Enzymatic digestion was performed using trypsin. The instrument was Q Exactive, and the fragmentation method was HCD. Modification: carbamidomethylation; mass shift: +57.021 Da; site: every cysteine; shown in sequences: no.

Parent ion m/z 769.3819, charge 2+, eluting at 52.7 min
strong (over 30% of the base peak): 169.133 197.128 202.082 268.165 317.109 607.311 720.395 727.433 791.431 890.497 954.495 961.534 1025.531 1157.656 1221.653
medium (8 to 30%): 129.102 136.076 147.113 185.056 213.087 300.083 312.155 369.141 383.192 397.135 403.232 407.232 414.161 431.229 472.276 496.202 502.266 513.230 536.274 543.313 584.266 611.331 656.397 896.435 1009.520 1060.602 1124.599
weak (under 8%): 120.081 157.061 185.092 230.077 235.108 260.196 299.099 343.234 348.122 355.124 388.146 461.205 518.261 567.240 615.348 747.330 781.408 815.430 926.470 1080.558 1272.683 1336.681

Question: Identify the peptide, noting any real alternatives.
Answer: SNDPVAYALAEM(+15.99)LK
P(correct): 99%

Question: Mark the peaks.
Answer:
147.113	y1
260.196	y2
407.232	y3
536.274	y4
607.311	y5
720.395	y6
791.431	y7
954.495	y8
1025.531	y9
1124.599	y10
1221.653	y11
611.331	y11(2+)
1336.681	y12
202.082	b2
317.109	b3
414.161	b4
513.230	b5
584.266	b6
747.330	b7
129.102	y1-18
343.234	y3-64
472.276	y4-64
518.261	y4-18
543.313	y5-64
656.397	y6-64
727.433	y7-64
890.497	y8-64
961.534	y9-64
1060.602	y10-64
1157.656	y11-64
1272.683	y12-64
185.056	b2-17
299.099	b3-18
300.083	b3-17
397.135	b4-17
496.202	b5-17
567.240	b6-17
169.133	int(PV-28)
185.092	int(DP-28)
197.128	int(PV)
213.087	int(DP)
230.077	int(ND)
235.108	int(AY)
268.165	int(PVA)
312.155	int(DPV)
348.122	int(AEM(+15.99))
383.192	int(DPVA)
431.229	int(PVAY)
461.205	int(LAEM(+15.99))
502.266	int(PVAYA)
615.348	int(PVAYAL)
136.076	Imm-Y

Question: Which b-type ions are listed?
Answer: b2, b3, b4, b5, b6 and b7.

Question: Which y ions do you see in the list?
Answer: y1, y2, y3, y4, y5, y6, y7, y8, y9, y10, y11 and y12.

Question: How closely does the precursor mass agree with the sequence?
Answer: From the calculated m/z, 769.3820, an error of -0.1 ppm follows.

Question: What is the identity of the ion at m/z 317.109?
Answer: What appears at m/z 317.109 is b3, namely the first 3 residues (SND), charge 1+.